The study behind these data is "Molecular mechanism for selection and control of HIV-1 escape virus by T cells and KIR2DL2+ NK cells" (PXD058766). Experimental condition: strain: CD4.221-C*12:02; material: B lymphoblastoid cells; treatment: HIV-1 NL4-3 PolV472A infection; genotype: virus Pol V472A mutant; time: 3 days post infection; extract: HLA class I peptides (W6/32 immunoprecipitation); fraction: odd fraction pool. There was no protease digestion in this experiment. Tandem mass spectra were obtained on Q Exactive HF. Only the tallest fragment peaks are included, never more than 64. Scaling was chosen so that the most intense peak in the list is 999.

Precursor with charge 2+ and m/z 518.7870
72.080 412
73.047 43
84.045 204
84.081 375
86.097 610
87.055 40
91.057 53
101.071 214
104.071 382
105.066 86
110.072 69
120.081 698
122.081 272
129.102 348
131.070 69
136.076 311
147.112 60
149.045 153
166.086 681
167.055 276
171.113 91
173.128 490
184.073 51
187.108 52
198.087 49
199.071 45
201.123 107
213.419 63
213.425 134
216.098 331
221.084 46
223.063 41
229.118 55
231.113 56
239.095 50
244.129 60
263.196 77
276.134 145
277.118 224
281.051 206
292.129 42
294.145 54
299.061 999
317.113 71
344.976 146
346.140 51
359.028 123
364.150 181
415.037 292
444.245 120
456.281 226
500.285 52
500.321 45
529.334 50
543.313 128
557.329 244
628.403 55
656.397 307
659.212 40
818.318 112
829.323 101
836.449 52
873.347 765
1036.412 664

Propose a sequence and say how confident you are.
SIKDIVSQF - 0.99

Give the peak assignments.
Imm-V at 72.080; Imm-Q-NH3 at 84.045; Imm-K-NH3 at 84.081; Imm-L/I at 86.097; Imm-Q at 101.071; Imm-F at 120.081; y1 at 166.086; a2 at 173.128; b2 at 201.123; y2-H2O at 276.134; y2-NH3 at 277.118; y2 at 294.145; y3-NH3 at 364.150; b4 at 444.245; internal KDIV at 456.281; a5 at 529.334; b5 at 557.329; a6 at 628.403; b6 at 656.397; y7 at 836.449

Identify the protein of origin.
DENN domain-containing protein 10 (DENND10, Q8TCE6, Homo sapiens), residues 158 to 166 (not unique: other genes encoding it, 1).

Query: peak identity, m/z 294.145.
At m/z 294.145 the ion is y2, which denotes the last 2 residues (QF), charge 1+.

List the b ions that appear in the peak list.
b2, b4, b5 and b6.

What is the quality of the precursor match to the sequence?
Calc. m/z 518.7873, error -0.6 ppm.